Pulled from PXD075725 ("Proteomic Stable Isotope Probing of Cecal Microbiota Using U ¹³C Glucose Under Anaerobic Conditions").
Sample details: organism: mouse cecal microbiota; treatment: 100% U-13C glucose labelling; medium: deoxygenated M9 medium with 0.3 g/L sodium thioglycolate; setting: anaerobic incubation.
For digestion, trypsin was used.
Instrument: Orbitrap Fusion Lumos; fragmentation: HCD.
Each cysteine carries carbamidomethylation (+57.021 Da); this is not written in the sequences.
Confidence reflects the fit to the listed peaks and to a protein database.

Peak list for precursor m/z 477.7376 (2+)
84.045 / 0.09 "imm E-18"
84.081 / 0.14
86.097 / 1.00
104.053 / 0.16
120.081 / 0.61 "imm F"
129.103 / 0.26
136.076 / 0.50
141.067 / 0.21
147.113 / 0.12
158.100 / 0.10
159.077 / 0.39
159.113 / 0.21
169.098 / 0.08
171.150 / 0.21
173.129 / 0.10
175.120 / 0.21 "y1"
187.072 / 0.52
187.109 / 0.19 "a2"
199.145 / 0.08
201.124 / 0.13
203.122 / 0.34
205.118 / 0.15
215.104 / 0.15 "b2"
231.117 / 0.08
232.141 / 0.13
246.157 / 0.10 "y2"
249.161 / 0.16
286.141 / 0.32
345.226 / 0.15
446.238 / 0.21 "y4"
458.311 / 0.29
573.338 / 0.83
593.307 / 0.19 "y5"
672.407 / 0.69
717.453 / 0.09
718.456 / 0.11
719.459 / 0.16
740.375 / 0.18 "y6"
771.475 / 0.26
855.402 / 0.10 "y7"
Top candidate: VDFFAEAR
Est. probability: 95%
Mods: none
Precursor mass error: -0.0 ppm
Bonds covered: 6 of 7
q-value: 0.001
Observed mass: 953.461 Da
Order not fixed by the main ion series: A5-E6